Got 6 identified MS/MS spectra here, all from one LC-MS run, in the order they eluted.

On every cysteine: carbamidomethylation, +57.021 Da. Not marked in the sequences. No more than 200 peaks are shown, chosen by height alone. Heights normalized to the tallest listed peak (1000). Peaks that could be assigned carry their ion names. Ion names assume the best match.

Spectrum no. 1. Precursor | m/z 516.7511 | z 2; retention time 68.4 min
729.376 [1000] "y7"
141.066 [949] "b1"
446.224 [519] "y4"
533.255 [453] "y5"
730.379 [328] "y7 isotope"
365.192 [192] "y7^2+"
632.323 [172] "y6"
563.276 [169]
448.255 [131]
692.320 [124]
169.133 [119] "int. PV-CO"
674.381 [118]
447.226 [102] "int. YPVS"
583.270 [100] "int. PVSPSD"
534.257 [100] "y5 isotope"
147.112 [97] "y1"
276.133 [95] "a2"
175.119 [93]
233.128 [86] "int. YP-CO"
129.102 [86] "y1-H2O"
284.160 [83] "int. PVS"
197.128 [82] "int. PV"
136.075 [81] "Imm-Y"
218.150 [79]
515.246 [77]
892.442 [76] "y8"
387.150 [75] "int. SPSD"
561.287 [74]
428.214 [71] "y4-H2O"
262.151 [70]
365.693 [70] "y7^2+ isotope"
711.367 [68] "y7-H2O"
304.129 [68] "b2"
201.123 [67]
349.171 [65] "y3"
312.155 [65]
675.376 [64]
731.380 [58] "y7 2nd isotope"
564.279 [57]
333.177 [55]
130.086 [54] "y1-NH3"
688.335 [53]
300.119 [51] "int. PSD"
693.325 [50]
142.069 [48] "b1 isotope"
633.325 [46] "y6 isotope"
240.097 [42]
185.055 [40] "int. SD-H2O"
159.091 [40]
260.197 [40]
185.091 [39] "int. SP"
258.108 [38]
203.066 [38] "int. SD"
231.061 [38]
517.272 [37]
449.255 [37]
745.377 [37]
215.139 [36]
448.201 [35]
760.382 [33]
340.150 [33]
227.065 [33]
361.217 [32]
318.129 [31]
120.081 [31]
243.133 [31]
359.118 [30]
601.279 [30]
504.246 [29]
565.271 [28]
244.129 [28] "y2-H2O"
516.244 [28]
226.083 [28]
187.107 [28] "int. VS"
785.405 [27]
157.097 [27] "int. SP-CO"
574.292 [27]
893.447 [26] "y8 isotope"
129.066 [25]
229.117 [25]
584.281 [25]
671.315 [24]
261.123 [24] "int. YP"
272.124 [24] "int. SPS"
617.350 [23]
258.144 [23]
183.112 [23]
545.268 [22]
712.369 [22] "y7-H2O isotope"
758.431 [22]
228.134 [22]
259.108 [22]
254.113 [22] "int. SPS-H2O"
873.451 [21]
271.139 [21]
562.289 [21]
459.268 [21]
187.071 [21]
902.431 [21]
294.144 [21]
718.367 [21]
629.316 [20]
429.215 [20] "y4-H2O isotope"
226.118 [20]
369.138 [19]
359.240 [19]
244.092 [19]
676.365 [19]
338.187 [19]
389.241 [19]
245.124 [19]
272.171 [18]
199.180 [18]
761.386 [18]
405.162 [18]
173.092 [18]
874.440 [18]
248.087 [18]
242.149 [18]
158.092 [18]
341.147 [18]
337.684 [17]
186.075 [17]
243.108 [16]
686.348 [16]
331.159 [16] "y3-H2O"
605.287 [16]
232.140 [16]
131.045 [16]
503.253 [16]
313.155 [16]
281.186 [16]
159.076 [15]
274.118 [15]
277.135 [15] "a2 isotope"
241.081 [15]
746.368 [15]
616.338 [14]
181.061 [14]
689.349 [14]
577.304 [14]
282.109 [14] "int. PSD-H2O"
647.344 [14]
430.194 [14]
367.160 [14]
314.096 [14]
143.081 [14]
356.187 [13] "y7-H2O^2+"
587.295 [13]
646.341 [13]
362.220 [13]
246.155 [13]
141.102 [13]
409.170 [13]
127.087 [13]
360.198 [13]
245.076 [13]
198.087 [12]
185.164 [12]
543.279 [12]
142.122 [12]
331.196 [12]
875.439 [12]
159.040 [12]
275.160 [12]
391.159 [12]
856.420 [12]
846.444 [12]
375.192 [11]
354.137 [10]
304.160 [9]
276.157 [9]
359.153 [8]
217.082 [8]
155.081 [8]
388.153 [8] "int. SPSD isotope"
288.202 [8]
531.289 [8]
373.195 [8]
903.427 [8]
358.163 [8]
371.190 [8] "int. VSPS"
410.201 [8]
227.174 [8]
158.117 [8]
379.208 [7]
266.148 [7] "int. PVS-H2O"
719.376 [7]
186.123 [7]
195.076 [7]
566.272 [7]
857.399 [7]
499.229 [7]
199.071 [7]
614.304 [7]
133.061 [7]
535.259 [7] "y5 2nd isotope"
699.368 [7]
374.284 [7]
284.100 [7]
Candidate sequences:
  [+43.0058]-PYPVSPSDK	0.99

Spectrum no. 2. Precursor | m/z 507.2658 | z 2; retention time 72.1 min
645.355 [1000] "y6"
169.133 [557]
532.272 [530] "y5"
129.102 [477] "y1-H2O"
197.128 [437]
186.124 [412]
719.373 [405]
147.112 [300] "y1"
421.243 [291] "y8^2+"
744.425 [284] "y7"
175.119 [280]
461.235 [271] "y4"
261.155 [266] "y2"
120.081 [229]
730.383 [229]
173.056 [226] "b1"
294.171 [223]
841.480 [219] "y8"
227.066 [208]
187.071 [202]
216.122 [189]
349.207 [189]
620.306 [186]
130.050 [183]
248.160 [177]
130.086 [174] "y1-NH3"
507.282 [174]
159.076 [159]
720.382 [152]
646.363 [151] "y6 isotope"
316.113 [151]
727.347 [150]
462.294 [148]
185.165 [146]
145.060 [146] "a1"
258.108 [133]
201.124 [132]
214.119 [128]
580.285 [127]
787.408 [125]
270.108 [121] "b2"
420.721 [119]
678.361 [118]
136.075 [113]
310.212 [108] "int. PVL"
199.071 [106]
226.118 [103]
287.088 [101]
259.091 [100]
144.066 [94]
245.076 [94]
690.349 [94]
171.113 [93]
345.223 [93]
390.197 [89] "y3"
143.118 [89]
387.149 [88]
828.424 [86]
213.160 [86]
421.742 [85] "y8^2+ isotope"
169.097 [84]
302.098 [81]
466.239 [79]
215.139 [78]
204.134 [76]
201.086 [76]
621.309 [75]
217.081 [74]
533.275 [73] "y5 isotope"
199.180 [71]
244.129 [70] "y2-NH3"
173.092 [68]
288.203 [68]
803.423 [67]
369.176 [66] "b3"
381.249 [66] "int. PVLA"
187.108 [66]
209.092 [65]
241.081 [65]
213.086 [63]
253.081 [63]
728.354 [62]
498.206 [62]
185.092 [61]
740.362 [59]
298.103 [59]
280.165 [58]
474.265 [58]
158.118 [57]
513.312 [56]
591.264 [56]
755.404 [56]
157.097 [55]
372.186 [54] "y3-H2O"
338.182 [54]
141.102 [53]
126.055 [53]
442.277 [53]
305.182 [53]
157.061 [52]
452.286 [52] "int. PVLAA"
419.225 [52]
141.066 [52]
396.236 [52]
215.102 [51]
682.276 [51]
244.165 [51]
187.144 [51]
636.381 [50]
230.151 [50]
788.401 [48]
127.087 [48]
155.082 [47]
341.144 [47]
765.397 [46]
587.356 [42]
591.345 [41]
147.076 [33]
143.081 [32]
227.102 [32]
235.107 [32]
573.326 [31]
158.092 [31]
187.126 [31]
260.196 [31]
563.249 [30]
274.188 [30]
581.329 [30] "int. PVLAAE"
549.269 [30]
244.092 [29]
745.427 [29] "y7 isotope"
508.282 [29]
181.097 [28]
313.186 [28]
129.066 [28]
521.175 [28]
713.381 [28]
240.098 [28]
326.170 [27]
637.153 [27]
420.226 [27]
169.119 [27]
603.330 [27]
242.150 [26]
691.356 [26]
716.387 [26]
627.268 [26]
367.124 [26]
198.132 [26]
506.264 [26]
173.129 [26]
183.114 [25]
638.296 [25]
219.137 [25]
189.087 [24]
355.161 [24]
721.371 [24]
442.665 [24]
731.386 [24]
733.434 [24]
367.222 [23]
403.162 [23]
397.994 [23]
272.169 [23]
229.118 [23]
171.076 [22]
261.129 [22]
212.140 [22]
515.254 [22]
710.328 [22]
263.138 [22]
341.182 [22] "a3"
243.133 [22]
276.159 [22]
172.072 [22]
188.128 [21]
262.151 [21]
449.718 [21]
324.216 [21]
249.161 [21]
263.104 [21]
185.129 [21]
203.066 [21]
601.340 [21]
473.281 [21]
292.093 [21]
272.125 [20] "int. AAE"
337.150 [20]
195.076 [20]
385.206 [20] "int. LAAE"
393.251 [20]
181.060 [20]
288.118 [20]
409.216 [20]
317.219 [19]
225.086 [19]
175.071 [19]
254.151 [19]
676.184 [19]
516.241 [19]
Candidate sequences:
  [+43.0058]-EPVLAAENK	0.99

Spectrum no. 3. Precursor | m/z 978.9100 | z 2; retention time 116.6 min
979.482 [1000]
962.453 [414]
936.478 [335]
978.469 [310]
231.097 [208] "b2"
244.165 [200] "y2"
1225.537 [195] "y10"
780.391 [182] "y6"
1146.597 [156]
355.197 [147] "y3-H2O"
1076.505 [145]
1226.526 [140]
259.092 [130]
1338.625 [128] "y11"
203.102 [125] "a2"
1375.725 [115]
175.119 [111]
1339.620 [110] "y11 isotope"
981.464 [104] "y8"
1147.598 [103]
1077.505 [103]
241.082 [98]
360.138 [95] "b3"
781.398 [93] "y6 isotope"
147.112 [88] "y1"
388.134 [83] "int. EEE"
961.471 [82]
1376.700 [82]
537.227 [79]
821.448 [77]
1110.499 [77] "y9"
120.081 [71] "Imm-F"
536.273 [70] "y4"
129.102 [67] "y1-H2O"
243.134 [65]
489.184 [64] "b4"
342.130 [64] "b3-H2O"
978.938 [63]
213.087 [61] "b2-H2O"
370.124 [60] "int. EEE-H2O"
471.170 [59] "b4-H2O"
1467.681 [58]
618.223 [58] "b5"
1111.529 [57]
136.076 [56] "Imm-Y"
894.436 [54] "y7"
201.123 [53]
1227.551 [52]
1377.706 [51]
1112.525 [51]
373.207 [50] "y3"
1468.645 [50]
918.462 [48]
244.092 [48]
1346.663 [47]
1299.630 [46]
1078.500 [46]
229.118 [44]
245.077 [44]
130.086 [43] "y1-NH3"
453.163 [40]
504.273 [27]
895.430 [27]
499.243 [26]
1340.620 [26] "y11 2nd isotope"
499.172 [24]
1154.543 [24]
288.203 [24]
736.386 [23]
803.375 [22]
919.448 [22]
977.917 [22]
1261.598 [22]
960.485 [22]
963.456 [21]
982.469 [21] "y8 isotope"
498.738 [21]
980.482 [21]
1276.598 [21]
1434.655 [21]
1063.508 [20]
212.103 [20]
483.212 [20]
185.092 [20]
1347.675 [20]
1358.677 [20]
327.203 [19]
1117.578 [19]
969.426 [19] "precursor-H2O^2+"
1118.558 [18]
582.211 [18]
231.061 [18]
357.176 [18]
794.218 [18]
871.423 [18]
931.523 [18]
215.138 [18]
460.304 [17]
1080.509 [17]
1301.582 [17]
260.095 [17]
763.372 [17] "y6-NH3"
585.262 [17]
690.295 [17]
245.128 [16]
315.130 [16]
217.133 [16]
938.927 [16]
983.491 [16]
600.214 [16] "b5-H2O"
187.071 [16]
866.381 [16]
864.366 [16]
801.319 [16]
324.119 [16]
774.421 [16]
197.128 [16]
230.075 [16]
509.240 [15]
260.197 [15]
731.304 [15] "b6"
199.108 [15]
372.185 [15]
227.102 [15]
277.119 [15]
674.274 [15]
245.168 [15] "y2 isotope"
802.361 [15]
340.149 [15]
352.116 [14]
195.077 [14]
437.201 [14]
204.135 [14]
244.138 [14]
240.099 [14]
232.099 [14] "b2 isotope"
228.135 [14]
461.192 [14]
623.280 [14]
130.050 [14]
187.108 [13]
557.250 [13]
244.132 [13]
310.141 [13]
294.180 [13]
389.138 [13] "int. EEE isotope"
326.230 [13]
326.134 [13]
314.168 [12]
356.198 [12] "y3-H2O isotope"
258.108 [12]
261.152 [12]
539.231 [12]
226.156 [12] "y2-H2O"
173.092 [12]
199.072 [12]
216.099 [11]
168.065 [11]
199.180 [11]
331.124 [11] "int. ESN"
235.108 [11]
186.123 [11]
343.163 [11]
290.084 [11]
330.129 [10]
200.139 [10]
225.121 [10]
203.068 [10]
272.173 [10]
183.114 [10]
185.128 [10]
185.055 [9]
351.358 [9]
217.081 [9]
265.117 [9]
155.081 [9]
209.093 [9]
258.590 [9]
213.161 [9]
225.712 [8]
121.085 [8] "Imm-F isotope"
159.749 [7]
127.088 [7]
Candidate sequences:
  TEEEELDESNPFYEPK as its M+1 isotope	0.90

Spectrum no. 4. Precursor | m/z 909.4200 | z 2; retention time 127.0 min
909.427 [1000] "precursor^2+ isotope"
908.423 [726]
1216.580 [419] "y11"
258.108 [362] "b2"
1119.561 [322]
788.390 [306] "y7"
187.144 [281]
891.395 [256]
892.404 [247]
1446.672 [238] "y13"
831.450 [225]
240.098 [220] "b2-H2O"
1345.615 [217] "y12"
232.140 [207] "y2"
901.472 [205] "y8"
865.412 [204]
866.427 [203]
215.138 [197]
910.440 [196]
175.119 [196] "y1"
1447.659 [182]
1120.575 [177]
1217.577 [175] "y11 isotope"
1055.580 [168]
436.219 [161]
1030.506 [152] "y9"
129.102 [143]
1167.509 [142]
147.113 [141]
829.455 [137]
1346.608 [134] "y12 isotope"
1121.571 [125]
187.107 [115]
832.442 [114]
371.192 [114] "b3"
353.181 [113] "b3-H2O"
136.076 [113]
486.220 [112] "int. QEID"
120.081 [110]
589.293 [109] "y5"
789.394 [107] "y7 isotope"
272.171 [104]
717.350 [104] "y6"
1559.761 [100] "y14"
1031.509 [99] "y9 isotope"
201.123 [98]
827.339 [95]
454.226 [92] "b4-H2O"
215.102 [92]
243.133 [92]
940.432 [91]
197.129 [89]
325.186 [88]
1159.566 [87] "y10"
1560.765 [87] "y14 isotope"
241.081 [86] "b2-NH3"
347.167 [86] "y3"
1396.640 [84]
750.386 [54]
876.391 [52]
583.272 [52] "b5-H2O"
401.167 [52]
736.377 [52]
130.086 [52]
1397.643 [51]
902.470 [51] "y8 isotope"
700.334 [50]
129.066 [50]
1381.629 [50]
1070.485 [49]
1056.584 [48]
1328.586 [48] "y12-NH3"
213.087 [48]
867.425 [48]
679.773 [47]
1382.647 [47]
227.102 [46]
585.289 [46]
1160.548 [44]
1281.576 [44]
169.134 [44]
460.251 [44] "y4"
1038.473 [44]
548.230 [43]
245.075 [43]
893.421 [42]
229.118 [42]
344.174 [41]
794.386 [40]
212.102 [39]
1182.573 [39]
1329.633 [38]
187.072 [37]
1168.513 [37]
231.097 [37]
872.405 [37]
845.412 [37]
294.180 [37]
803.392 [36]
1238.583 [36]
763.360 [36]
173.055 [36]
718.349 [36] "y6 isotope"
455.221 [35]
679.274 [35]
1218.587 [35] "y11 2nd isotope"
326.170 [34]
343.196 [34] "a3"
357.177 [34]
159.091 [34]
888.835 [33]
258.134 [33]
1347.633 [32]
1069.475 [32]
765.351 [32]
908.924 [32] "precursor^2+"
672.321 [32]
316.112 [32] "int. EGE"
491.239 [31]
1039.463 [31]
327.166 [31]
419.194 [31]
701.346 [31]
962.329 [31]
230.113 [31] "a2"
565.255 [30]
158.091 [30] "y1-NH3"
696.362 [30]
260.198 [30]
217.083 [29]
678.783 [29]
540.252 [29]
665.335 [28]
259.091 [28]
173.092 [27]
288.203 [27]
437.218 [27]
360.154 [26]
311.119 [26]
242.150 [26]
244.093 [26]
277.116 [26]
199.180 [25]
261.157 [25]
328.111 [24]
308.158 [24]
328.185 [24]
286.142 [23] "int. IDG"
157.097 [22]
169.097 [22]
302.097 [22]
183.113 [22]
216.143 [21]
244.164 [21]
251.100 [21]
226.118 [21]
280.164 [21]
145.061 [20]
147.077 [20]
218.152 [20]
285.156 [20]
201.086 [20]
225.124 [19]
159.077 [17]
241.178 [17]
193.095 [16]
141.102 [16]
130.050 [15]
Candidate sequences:
  EQLTEGEEIAQEIDGR as its M+1 isotope	0.90

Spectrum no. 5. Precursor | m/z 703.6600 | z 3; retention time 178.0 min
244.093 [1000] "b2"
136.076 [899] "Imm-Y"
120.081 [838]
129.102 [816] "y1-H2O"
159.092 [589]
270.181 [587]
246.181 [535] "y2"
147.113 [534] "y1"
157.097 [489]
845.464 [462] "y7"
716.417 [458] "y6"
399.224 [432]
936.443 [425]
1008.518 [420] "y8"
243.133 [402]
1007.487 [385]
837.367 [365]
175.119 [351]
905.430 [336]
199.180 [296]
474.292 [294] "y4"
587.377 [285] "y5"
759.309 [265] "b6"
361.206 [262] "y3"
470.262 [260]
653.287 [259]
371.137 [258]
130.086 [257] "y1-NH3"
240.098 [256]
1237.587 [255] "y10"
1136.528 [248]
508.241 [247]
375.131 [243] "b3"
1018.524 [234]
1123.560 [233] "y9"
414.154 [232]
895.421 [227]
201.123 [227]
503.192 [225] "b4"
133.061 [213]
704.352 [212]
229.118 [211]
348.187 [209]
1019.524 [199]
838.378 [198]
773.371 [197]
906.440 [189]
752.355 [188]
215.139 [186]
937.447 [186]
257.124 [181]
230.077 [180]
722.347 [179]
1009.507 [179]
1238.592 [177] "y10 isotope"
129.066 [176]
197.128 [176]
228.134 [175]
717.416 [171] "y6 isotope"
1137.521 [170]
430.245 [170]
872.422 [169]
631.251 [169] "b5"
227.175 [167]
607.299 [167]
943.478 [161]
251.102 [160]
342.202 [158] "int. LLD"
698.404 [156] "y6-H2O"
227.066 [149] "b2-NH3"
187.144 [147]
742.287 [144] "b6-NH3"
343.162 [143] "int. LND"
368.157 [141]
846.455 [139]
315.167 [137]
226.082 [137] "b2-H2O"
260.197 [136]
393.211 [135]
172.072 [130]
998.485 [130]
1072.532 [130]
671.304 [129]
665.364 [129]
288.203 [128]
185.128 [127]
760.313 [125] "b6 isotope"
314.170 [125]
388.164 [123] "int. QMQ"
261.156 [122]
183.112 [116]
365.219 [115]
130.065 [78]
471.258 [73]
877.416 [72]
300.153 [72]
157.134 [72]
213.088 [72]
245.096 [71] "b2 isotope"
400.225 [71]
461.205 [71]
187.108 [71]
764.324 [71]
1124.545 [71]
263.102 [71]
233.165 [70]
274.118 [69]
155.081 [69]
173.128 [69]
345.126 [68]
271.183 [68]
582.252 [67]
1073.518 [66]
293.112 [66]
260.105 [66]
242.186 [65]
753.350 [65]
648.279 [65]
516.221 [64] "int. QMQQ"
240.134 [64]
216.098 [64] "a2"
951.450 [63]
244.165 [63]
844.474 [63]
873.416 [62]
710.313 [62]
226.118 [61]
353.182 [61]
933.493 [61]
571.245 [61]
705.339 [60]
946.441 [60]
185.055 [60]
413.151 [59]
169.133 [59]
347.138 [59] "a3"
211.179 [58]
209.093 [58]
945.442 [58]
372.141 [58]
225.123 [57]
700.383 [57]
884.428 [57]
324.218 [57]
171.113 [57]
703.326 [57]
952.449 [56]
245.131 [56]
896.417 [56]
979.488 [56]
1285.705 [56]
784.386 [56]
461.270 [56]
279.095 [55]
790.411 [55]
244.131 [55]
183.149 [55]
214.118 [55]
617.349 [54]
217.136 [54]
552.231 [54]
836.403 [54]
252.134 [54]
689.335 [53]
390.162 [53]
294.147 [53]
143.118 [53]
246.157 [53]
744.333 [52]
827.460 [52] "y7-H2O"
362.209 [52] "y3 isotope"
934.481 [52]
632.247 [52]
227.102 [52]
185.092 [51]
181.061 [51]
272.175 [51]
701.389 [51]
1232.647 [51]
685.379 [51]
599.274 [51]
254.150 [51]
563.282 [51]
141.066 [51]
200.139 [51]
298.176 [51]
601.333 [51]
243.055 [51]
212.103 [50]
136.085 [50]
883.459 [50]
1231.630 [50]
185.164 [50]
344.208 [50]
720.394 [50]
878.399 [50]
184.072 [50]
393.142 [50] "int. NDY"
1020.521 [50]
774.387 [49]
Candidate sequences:
  DQMQQQLNDYEQ[+0.9840]LLDVK	0.99

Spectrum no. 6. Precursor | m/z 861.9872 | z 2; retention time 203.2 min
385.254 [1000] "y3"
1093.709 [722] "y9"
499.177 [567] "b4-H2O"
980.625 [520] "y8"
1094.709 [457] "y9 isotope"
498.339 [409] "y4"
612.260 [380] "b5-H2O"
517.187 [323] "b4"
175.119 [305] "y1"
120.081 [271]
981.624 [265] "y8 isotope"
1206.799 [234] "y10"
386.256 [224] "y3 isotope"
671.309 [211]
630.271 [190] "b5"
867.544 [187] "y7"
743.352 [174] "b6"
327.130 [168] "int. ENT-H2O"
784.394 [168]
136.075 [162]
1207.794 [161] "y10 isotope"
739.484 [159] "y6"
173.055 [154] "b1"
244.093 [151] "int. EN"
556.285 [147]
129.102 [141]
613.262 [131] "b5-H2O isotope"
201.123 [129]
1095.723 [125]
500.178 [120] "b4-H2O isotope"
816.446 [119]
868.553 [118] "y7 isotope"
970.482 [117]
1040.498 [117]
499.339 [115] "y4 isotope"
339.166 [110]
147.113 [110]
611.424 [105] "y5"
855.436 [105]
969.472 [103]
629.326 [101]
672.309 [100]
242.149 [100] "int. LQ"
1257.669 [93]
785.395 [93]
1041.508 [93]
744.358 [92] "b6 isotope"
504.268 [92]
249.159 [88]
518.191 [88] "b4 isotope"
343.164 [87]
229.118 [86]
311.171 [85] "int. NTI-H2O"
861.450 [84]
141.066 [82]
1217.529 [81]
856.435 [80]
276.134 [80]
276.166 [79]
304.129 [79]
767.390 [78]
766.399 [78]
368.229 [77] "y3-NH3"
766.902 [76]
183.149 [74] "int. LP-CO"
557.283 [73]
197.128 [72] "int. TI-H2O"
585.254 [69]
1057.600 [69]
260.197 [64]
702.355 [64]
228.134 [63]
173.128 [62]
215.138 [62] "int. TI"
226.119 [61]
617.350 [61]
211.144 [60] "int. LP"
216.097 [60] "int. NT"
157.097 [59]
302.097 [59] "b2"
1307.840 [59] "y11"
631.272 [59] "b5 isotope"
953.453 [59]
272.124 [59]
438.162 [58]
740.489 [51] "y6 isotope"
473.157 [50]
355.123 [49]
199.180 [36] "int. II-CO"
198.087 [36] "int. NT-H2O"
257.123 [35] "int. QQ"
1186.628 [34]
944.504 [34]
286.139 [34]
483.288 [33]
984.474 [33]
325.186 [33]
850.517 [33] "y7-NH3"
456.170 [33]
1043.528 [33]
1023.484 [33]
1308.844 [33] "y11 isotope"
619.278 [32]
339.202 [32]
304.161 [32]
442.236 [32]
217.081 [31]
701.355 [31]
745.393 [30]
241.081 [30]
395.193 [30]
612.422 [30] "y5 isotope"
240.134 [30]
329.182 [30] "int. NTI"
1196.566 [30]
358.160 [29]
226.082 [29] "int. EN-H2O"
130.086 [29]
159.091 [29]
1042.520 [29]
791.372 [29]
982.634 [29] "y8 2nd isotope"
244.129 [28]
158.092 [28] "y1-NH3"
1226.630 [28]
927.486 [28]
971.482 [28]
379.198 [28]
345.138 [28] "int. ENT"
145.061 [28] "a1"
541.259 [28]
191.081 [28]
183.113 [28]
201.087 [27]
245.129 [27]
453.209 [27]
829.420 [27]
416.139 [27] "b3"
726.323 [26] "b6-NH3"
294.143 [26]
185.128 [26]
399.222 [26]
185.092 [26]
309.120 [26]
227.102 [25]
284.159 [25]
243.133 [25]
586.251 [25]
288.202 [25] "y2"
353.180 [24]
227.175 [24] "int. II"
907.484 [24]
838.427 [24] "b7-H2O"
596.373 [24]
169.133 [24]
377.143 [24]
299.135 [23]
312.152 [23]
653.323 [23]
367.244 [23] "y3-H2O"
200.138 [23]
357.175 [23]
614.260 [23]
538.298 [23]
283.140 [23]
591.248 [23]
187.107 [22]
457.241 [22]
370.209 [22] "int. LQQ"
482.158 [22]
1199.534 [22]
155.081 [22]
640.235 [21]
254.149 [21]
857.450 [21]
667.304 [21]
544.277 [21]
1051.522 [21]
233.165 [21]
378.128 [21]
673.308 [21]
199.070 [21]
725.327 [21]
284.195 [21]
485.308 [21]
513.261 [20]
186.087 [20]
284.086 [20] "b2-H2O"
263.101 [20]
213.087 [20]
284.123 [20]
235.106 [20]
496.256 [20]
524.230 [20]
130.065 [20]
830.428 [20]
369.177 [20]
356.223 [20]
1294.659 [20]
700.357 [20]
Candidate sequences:
  [+43.0058]-EENTIILQQLLPLR	0.99

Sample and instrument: Organism(s): Homo sapiens. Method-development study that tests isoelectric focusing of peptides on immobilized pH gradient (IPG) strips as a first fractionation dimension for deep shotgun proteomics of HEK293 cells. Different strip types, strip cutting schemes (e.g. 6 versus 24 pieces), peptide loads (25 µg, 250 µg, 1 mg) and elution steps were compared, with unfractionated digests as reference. Conditions of this sample: run type: fraction series; strain: HEK293; material: cells; dose: 250 µg peptide; fraction: 01. Protease used: trypsin. Tandem mass spectra were obtained by HCD.